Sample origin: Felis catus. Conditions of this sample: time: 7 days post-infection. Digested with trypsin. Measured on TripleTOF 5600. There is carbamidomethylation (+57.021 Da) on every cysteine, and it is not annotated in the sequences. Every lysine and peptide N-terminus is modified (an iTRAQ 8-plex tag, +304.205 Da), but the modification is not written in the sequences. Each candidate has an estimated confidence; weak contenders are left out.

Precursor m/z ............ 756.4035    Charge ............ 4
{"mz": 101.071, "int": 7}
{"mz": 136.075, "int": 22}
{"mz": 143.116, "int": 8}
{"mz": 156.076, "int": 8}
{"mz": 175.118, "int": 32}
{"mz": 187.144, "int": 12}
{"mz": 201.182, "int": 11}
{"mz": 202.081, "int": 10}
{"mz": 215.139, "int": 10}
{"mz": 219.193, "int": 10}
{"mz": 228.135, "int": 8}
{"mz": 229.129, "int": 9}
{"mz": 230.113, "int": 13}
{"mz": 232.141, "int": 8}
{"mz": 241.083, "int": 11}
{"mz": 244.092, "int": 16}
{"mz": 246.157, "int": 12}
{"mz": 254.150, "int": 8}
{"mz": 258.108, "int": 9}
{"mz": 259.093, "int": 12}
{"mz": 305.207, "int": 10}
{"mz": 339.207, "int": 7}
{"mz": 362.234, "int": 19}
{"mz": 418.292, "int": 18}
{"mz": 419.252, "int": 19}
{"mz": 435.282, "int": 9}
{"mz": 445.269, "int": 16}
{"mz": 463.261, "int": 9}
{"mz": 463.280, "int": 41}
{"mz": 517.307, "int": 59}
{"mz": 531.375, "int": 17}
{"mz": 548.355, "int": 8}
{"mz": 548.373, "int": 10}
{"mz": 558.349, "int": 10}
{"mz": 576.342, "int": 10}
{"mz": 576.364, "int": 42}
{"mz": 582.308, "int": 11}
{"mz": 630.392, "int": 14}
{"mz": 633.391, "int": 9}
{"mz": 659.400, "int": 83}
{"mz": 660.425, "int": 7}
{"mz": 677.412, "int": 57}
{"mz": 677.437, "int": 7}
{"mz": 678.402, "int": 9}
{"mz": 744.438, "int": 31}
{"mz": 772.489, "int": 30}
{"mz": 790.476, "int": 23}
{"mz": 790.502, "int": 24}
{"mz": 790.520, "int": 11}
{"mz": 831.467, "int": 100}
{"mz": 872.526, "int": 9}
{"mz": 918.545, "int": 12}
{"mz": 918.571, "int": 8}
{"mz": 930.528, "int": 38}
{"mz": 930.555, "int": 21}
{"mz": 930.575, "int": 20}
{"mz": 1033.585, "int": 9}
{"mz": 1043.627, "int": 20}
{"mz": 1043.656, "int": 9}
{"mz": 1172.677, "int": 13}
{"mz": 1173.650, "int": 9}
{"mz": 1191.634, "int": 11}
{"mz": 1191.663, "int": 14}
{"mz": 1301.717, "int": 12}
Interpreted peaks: 175.12 y1 +R; 246.16 y2 +A; 517.31 y5 +GTI; 630.39 y6 +L; 744.44 y7 +N; 831.47 y8 +S; 930.53 y9 +V; 1043.63 y10 +L; 1172.68 y11 +E; 1301.72 y12 +E; 362.23 b1 +G; 463.28 b2 +T; 576.36 b3 +I; 677.41 b4 +T; 790.50 b5 +I; 918.55 b6 +Q; 1033.59 b7 +D; 1191.66 b9 +TG; 229.13 y2-NH3; 445.27 b2-H2O; 558.35 b3-H2O; 659.40 b4-H2O; 772.49 b5-H2O; 1173.65 b9-H2O; 435.28 a2; 548.37 a3; 187.14 int(TI-CO); 202.08 int(SN); 215.14 int(TI); 228.14 int(NL); 230.11 int(TQ); 241.08 int(EE-H2O); 244.09 int(QD); 258.11 int(QE); 259.09 int(EE); 101.07 immonium Q
Rank 1: GTITIQDTGIGMTQEELVSNLGTIAR (99%)
Modified residues: only the fixed ones | Chemical formula: C121[13C]7H220N35[15N]O45S | Backbone bonds with an ion: 18 of 25 | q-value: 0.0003 | Neutral mass: 3021.585 Da | Order taken from the database: T8-G9, I10-Q14, G22-I24